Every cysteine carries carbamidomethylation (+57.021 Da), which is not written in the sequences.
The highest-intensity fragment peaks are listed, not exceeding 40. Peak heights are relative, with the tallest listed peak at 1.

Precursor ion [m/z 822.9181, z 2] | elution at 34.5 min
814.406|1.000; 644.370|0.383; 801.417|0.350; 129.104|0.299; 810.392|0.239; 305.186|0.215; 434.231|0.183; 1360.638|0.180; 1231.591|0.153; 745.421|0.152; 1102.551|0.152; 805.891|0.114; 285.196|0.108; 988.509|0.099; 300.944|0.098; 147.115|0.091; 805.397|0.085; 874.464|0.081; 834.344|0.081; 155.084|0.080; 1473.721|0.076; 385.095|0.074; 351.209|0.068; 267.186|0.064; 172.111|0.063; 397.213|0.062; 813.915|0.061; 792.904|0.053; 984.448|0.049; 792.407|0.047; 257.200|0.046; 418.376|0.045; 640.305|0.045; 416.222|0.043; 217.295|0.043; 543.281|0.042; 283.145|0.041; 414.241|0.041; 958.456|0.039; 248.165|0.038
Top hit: (+43.01)-KIEENNETPIEGTK
ID confidence: fairly high, 90%
Mods: carbamylation on the N-terminus
Formula: C68H113N19O28
Calculated monoisotopic mass: 1643.8002 Da
Share of listed intensity explained: 72%
From protein: Peptidoglycan hydrolase (RAK27_15350, A0AAW9KA68)
Protein positions: 65-78
Organism: Carnobacterium maltaromaticum
Residues whose order the peaks leave open: P9-I10
Fragment matches: [(814.41, "precursor-17^2+"), (644.37, "y6"), (129.10, "y1-18"), (305.19, "y3"), (434.23, "y4"), (1360.64, "y12"), (1231.59, "y11"), (745.42, "y7"), (1102.55, "y10"), (285.20, "b2"), (988.51, "y9"), (147.12, "y1"), (874.46, "y8"), (1473.72, "y13"), (267.19, "b2-18"), (172.11, "b1"), (397.21, "b3-17"), (813.92, "precursor-18^2+"), (984.45, "b8-17"), (257.20, "a2"), (640.31, "b5-17"), (416.22, "y4-18"), (543.28, "b4"), (414.24, "b3"), (248.17, "y2")]

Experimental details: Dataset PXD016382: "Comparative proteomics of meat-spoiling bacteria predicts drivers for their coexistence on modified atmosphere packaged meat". Recorded for this sample: material: bacterial cells; medium: meat simulation medium; time: exponential growth phase. The proteins underwent trypsin digestion. Fragmentation: HCD; instrument: Q Exactive HF-X.